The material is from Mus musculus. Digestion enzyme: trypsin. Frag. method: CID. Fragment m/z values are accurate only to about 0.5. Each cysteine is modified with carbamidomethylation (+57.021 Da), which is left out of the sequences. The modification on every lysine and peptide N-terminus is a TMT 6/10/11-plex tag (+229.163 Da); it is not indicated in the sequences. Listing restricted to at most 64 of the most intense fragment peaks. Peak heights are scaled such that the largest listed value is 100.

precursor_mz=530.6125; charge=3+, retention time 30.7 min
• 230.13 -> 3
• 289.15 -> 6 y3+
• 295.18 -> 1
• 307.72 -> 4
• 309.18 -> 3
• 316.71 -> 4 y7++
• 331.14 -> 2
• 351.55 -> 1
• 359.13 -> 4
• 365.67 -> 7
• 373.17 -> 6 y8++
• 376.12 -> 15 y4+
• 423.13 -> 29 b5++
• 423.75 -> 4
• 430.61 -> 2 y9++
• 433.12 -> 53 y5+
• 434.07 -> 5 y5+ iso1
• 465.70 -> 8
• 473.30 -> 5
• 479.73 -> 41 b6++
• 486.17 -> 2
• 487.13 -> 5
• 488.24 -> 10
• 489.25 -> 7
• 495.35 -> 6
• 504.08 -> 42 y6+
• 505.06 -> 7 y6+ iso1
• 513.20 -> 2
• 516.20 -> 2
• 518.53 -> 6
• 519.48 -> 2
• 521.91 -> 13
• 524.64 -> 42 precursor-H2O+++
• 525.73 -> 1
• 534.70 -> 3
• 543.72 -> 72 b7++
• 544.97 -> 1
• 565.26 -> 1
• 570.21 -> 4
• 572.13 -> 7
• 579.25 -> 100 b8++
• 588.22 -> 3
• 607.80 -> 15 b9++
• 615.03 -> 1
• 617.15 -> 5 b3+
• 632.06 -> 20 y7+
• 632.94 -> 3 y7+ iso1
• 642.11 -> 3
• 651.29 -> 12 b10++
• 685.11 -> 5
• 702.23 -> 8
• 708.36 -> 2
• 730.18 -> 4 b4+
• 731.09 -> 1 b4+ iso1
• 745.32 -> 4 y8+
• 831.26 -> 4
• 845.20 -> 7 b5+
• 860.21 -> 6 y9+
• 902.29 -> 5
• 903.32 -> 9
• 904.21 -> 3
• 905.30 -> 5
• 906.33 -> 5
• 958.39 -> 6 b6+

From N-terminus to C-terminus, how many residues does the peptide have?
Peptide length = 13 residues.

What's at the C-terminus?
The residue is arginine (R).

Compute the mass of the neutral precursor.
Take the m/z, subtract 1.00728, multiply what remains by 3, and you get 1588.816 Da.

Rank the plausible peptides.
HSYIDLQAGSGGR - confident, 99%

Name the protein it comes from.
Protein FAM171A2 (Fam171a2, A2A699), residues 665 to 677.

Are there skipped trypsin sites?
It has none.